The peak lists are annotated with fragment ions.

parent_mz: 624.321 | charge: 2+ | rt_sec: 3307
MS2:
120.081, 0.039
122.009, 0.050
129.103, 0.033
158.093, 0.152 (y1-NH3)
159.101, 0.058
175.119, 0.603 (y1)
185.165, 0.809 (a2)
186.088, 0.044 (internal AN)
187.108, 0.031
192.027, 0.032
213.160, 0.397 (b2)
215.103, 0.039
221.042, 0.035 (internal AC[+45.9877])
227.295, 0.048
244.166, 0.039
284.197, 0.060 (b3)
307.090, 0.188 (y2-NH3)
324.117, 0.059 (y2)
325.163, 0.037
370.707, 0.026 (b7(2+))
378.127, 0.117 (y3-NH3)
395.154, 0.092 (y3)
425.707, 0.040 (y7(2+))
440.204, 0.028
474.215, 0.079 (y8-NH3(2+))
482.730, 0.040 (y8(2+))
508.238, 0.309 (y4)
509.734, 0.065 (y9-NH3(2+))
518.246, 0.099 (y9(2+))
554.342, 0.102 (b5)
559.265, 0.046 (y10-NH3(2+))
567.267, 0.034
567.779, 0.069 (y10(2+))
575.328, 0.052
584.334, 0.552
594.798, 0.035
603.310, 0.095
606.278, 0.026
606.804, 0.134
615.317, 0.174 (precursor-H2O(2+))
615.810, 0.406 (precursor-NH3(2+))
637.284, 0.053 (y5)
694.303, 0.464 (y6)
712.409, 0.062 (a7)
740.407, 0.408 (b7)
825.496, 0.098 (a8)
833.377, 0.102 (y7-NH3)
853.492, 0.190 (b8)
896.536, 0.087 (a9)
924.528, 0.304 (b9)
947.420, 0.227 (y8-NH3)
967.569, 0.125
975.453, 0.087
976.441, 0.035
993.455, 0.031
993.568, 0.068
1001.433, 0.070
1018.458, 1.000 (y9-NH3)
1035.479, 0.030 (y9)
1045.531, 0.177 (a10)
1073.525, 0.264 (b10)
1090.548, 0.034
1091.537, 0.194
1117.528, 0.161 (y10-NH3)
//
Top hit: LVANRGEIAC[+45.9877]R, probability 0.99
Theoretical neutral mass: 1246.6274 Da; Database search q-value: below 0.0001; Neutral mass: 1246.627 Da; Residues the ladder does not order: none

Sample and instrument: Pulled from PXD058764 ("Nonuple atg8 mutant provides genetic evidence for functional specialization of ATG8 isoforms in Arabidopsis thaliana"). Species: Arabidopsis thaliana. Recorded for this sample: strain: Col-0; material: seedlings, 7-day-old; extract: streptavidin pull-down of biotinylated proteins, on-bead trypsin digest. The protein sample was treated with trypsin for digestion. Note that the data were acquired on Orbitrap Exploris 480 with HCD fragmentation.